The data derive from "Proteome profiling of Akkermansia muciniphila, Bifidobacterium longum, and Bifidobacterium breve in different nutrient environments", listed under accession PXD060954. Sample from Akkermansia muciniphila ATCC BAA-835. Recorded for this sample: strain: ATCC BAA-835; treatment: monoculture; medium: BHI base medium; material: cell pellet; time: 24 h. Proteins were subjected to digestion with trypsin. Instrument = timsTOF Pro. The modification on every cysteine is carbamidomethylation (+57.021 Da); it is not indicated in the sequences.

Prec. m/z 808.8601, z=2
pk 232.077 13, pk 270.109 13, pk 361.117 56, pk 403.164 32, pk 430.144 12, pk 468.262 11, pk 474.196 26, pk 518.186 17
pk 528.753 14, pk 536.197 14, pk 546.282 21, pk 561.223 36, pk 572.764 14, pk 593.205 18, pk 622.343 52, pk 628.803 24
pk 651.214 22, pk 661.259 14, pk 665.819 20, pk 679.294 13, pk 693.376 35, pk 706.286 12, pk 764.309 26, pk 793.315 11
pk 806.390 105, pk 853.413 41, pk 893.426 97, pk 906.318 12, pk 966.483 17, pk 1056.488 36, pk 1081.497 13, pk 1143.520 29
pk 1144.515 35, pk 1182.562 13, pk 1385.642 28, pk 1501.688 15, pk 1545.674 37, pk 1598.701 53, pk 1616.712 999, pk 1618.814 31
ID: N[Deamidated]GDFTDLCAGPHVGR
Est. probability: 0.85
Lower-ranked matches: something unlisted (prob. 0.15)
Formula: C67H101N21O24S; Intensity explained: 61%; Cleavages seen: 8 of 14; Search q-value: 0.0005; Protein's organism: Akkermansia muciniphila; Order taken from the database: G2-F4, G10-P11, H12-R15
Annotation: 468.262 is y4; 518.186 is b5-H2O; 536.197 is b5; 622.343 is y6; 651.214 is b6; 693.376 is y7; 764.309 is b7; 853.413 is y8; 906.318 is b8-H2O; 966.483 is y9; 1182.562 is y11; 1501.688 is y14; 1616.712 is precursor